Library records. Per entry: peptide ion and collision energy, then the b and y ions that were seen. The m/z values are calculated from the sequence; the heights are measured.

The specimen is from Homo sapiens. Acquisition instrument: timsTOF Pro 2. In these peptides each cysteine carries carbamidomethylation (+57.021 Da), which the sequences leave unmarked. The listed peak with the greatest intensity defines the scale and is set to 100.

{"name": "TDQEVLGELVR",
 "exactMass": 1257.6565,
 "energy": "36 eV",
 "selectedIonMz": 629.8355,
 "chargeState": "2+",
 "ions": [[217.082, 51, "b2"], [345.140, 21, "b3"], [387.271, 30, "y3"], [474.183, 32, "b4"], [516.314, 23, "y4"], [573.251, 30, "b5"], [573.336, 100, "y5"], [686.336, 15, "b6"], [686.420, 67, "y6"], [743.357, 27, "b7"], [785.488, 54, "y7"], [872.400, 17, "b8"], [914.531, 46, "y8"], [1042.589, 3, "y9"], [1157.616, 8, "y10"]]}

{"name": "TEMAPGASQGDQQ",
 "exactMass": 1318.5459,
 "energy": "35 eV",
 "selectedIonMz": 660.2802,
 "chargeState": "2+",
 "ions": [[231.098, 53, "b2"], [362.138, 56, "b3"], [390.162, 66, "y3"], [433.175, 54, "b4"], [530.228, 46, "b5"], [790.333, 62, "y8"], [887.385, 61, "y9"], [958.422, 100, "y10"]]}

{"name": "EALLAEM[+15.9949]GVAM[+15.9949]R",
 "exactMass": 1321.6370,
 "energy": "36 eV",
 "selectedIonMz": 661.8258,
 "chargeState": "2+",
 "ions": [[201.087, 85, "b2"], [393.191, 63, "y3"], [427.255, 73, "b4"], [492.260, 25, "y4"], [498.292, 74, "b5"], [549.281, 96, "y5"], [696.317, 65, "y6"], [774.370, 54, "b7"], [825.359, 100, "y7"], [831.392, 65, "b8"], [896.396, 99, "y8"], [1009.481, 78, "y9"], [1148.533, 21, "b11"]]}

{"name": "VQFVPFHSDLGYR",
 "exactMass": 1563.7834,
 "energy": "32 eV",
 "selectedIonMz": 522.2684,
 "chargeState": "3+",
 "ions": [[228.134, 35, "b2"], [375.203, 39, "b3"], [424.206, 100, "y7++"], [497.741, 57, "y8++"], [508.288, 46, "y4"], [546.267, 50, "y9++"], [595.801, 41, "y10++"], [623.315, 51, "y5"], [669.336, 18, "y11++"], [710.347, 68, "y6"], [847.406, 68, "y7"], [994.474, 39, "y8"], [1091.527, 68, "y9"], [1190.595, 24, "y10"]]}

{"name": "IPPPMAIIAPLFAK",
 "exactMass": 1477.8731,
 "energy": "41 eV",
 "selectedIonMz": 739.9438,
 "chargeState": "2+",
 "ions": [[575.355, 76, "y5"], [646.392, 100, "y6"], [872.560, 63, "y8"], [1074.638, 29, "y10"], [1171.691, 82, "y11"], [1268.744, 38, "y12"]]}

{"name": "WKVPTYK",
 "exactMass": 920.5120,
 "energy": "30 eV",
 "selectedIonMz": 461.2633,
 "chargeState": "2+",
 "ions": [[310.176, 62, "y2"], [315.182, 70, "b2"], [411.224, 46, "y3"], [414.250, 18, "b3"], [508.277, 100, "y4"], [607.345, 64, "y5"], [735.440, 38, "y6"], [775.414, 64, "b6"]]}

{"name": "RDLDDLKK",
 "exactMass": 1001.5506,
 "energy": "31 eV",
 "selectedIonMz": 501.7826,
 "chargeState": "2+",
 "ions": [[275.208, 100, "y2"], [388.292, 47, "y3"], [500.246, 24, "b4"], [503.319, 72, "y4"], [615.273, 66, "b5"], [728.357, 42, "b6"], [731.430, 37, "y6"], [856.452, 30, "b7"]]}

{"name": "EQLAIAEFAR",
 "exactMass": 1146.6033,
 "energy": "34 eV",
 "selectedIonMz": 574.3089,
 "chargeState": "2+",
 "ions": [[258.108, 37, "b2"], [371.193, 15, "b3"], [393.224, 29, "y3"], [442.230, 33, "b4"], [522.267, 37, "y4"], [593.304, 100, "y5"], [706.388, 67, "y6"], [777.425, 69, "y7"], [890.509, 60, "y8"], [1018.568, 11, "y9"]]}

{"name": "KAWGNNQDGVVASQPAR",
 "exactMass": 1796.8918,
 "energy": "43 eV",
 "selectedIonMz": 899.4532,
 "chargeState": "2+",
 "ions": [[343.209, 53, "y3"], [558.299, 80, "y5"], [629.337, 100, "y6"], [671.326, 63, "b6"], [728.405, 56, "y7"], [884.495, 81, "y9"], [914.411, 47, "b8"], [999.522, 75, "y10"], [1070.501, 34, "b10"], [1127.580, 22, "y11"]]}

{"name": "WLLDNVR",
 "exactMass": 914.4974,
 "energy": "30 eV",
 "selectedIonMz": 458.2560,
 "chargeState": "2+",
 "ions": [[388.230, 38, "y3"], [503.257, 25, "y4"], [528.282, 22, "b4"], [616.341, 100, "y5"], [729.425, 88, "y6"]]}